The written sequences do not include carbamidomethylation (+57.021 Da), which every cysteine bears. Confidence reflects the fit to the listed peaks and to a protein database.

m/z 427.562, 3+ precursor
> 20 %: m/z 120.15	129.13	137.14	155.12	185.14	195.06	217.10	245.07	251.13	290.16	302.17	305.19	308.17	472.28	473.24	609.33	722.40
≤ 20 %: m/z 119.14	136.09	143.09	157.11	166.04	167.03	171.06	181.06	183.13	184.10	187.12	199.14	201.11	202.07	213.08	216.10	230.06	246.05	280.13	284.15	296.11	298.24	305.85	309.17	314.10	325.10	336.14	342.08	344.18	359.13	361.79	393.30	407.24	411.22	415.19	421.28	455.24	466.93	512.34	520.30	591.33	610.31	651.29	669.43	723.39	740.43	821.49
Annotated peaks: 155.12 (y1 +K(+8)), 302.17 (y2 +F), 415.19 (y3 +I), 472.28 (y4 +G), 609.33 (y5 +H), 305.19 (y5++), 722.40 (y6 +I), 361.79 (y6++), 821.49 (y7 +V), 411.22 (y7++), 216.10 (b2 +TN), 280.13 (b5++ +DEV), 137.14 (y1-H2O), 284.15 (y2-H2O), 455.24 (y4-NH3), 314.10 (b3-NH3), 120.15 (imm. F), 610.31 (y5 13C), 723.39 (y6 13C)
Shortlist:
1. TNDEVIHGIFK(+8) (confident)
Modified residues: a heavy SILAC label on K11; Chemical formula: C51[13C]6H89N13[15N]2O18; Theoretical neutral mass: 1279.6652 Da; Matched intensity: 43%; Bonds covered: 8 of 10; Protein's organism: Homo sapiens; Observed mass: 1279.664 Da; Order not fixed by the main ion series: T1-N2, D3-E4

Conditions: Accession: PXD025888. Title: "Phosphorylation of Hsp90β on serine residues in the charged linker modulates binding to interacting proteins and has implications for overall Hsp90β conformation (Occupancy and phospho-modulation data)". The sample analysed here came from Homo sapiens. Spectra were acquired on Orbitrap Fusion. Fragment m/z values are accurate only to about 0.5.